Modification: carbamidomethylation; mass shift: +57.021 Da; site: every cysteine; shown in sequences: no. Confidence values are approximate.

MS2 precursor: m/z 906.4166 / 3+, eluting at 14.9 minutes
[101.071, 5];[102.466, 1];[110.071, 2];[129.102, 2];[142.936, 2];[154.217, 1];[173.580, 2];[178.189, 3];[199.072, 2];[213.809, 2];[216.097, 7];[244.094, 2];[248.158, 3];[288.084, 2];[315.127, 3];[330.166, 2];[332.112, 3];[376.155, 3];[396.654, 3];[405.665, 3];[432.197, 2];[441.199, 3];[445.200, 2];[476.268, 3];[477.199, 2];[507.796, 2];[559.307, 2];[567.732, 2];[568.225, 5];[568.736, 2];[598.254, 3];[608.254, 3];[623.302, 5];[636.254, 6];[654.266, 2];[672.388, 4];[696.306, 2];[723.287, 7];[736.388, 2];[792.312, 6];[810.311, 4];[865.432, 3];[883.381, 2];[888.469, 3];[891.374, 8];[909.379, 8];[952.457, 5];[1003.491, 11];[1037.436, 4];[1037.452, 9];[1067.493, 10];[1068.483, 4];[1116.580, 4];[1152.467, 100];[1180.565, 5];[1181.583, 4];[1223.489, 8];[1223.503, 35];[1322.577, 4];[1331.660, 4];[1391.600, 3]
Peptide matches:
- [Gln->pyro-Glu]-QYSHHSSVQDAVSQLDSELM[Oxidation]DITK - 99%
Modified residues: cyclisation to pyroglutamate on the N-terminus and oxidation on M20; Molecular formula: C114H177N31O44S; Monoisotopic mass: 2716.2286 Da; Mass error: -0.2 ppm; Matched intensity: 83%; Cleavages seen: 16 of 23; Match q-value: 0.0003; Precursor neutral mass: 2716.228 Da
Fragment assignments: {"101.071": "imm Q", "110.071": "imm H", "129.102": "y1-H2O+", "216.097": "int(SQ)", "244.094": "int(QD)", "248.158": "y2+", "315.127": "int(QDA)", "330.166": "int(SEL)", "376.155": "int(LM[Oxidation]D)", "396.654": "b7-H2O++", "405.665": "b7++", "476.268": "y4+", "477.199": "int(SELM[Oxidation])", "559.307": "y5-CH4SO+", "567.732": "b10-H2O++", "568.225": "b10-NH3++", "608.254": "a5+", "623.302": "y5+", "636.254": "b5+", "672.388": "y6-CH4SO+", "696.306": "b13-H2O++", "723.287": "b6+", "736.388": "y6+", "792.312": "b7-H2O+", "810.311": "b7+", "865.432": "y7+", "883.381": "b16++", "888.469": "y8-CH4SO+", "891.374": "b8-H2O+", "909.379": "b8+", "952.457": "y8+", "1003.491": "y9-CH4SO+", "1037.436": "b9+", "1067.493": "y9+", "1116.580": "y10-CH4SO+", "1152.467": "b10+", "1180.565": "y10+", "1223.503": "b11+", "1322.577": "b12+", "1331.660": "y12-CH4SO+", "1391.600": "b13-H2O+"}

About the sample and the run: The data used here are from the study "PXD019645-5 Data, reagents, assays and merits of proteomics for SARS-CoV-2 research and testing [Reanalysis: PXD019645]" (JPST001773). Enzymatic digestion was performed using trypsin. The peptides were measured on Orbitrap Fusion Lumos.